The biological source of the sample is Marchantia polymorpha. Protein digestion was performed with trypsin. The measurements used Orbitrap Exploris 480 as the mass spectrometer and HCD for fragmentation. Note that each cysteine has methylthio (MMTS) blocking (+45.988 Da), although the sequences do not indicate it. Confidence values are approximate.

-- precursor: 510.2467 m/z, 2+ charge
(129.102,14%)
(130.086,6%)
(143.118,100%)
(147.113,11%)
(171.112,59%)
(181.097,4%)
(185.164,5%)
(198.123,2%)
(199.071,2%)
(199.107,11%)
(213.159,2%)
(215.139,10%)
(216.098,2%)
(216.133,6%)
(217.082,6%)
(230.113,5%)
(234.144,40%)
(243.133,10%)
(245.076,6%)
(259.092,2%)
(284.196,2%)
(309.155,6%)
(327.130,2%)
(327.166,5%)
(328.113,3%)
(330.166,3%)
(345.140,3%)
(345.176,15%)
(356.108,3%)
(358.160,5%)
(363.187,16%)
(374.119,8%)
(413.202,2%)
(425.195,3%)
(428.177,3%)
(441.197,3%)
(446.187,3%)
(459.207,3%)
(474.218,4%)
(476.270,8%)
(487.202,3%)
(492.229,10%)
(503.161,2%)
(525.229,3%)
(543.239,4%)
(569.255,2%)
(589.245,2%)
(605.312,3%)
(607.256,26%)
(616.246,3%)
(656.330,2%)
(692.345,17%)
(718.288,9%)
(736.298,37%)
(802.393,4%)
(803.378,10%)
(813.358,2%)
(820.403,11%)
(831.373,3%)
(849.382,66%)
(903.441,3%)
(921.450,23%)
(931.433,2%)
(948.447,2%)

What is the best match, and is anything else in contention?
AVLEDEESK
Match probability: 0.99

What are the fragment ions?
- y1-18, 129.102
- y1-17, 130.086
- a2, 143.118
- y1, 147.113
- b2, 171.112
- VL-28 internal, 185.164
- ES-18 internal, 199.071
- VL internal, 213.159
- LE-28 internal, 215.139
- y2-18, 216.133
- ES internal, 217.082
- y2, 234.144
- LE internal, 243.133
- ED internal, 245.076
- EE internal, 259.092
- b3, 284.196
- y3-18, 345.176
- EDE-18 internal, 356.108
- LED internal, 358.160
- y3, 363.187
- EDE internal, 374.119
- y7^2, 425.195
- y4-18, 474.218
- LEDE internal, 487.202
- y4, 492.229
- EDEE internal, 503.161
- y5-18, 589.245
- y5, 607.256
- y6-18, 718.288
- y6, 736.298
- y7-18, 831.373
- y7, 849.382
- y8, 948.447